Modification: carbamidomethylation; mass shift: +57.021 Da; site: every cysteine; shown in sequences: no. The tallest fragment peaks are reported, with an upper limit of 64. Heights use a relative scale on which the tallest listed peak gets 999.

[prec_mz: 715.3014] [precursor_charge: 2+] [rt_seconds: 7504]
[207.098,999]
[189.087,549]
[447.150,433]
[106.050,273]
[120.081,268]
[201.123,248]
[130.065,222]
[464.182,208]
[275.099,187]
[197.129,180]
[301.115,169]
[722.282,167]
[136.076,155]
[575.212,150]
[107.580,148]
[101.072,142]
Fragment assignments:
* 101.072 = immonium Q
* 106.050 = y1
* 120.081 = immonium F
* 136.076 = immonium Y
* 189.087 = y2-18
* 201.123 = internal TV
* 207.098 = y2
* 301.115 = internal GDQ
* 447.150 = b4
* 464.182 = internal YGDQ
* 575.212 = b5
* 722.282 = b6
Proposed peptides:
* [Gln->pyro-Glu]-QYGDQFDWTVTS 0.99
Modifications: cyclisation to pyroglutamate on the N-terminus; Formula: C65H84N14O23; Precursor mass error: +3.4 ppm; Share of listed intensity explained: 84%; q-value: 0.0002; From protein: Glycine betaine ABC transporter substrate-binding protein (F6W70_16165, A0AAD3WZC9); Protein positions: 290-301; Observed mass: 1428.588 Da; Residues whose order the peaks leave open: Q1-D4, D7-V10

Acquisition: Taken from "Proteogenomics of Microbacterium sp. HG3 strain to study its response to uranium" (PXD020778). Species sampled: Microbacterium sp. The study examines the proteome of Microbacterium sp. HG3 exposed to 10 µM uranyl nitrate compared with unexposed control cultures. Samples were taken 30 min, 4 h and 24 h after exposure, and spectra were searched against a protein database derived from the strain's complete genome. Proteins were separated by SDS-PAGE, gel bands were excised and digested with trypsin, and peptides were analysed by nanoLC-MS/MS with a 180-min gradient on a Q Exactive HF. Conditions of this sample: strain: HG3. Peptides were produced with trypsin as the protease. Analysis was carried out on Q Exactive HF.